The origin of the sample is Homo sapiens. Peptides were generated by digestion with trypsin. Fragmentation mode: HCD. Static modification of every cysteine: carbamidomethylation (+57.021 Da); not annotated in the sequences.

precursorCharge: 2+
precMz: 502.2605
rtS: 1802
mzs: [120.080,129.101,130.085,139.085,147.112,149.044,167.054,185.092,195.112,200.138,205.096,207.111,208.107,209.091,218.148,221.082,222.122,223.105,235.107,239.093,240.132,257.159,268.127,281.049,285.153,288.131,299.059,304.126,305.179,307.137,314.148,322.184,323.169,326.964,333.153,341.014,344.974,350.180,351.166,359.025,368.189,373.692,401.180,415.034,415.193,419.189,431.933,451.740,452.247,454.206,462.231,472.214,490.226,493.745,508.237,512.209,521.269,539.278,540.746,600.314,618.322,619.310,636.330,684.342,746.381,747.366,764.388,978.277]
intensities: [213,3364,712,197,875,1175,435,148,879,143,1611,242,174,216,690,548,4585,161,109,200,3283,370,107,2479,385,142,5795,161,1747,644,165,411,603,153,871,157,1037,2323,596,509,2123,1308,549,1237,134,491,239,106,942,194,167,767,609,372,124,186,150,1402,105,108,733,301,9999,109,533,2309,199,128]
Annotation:
imm. F	120.080
y1-H2O	129.101
y1-NH3	130.085
y1	147.112
int PS	185.092
y2-H2O	200.138
int SF-CO	207.111
y2	218.148
b2-H2O	222.122
b2-NH3	223.105
int SF	235.107
b2	240.132
int KQ	257.159
b5-NH3++	268.127
y3	305.179
b3-NH3	351.166
b3	368.189
y7-H2O++	373.692
int PSFS	419.189
y4	452.247
int PSFSA	490.226
precursor-NH3++	493.745
y5-H2O	521.269
y5	539.278
y6-H2O	618.322
y6-NH3	619.310
y6	636.330
y7-H2O	746.381
y7-NH3	747.366
y7	764.388
Candidate sequences: {"(pyro)-QKQPSFSAK": 0.99}
Modified residues: cyclisation to pyroglutamate on the N-terminus; Formula: C45H70N12O14; Share of listed intensity explained: 60%; Cleavages seen: 7 of 8; Precursor neutral mass: 1002.506 Da